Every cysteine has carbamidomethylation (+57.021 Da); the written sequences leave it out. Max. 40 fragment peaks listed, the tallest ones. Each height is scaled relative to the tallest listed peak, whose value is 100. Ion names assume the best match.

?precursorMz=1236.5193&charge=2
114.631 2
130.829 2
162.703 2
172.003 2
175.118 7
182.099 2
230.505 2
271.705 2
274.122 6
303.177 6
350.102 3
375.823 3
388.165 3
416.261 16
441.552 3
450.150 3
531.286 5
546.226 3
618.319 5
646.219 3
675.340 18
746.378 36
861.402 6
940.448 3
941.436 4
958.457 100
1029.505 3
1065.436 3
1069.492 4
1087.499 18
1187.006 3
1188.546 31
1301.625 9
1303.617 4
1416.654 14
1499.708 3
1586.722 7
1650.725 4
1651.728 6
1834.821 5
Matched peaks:
| m/z | ion |
|---|---|
| 958.46 | y9 |
| 746.38 | y7 |
| 1188.55 | y11 |
| 675.34 | y6 |
| 1087.50 | y10 |
| 416.26 | y3 |
| 1416.65 | y13 |
| 1301.63 | y12 |
| 1586.72 | y15-CH4SO |
| 175.12 | y1 |
| 274.12 | b2 |
| 861.40 | y8 |
| 303.18 | y2 |
| 1651.73 | y15 isotope |
| 531.29 | y4 |
| 618.32 | y5 |
| 1650.73 | y15 |
| 941.44 | y9-NH3 |
| 1069.49 | y10-H2O |
| 388.17 | b3 |
| 940.45 | y9-H2O |
| 350.10 | int. SM[+15.9949]D |
Proposed sequence: ICNGETM[+15.9949]SM[+15.9949]DLTEPDAGSDLQR
How sure: 0.99
Modified residues: oxidation on M7 and oxidation on M9
Molecular formula: C96H158N28O42S3
Calculated mass: 2471.0251 Da
Precursor error: -0.4 ppm
Intensity explained: 86%
Bond coverage: 16 of 21
Precursor neutral mass: 2471.024 Da
Stretches of unproven order: I1-C2, G4-M7, S8-M9

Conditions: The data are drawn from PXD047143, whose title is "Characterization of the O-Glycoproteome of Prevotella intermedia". organism=Prevotella intermedia ATCC 25611 = DSM 20706. The digesting enzyme was trypsin. The mass spectrometer was Orbitrap Fusion Lumos.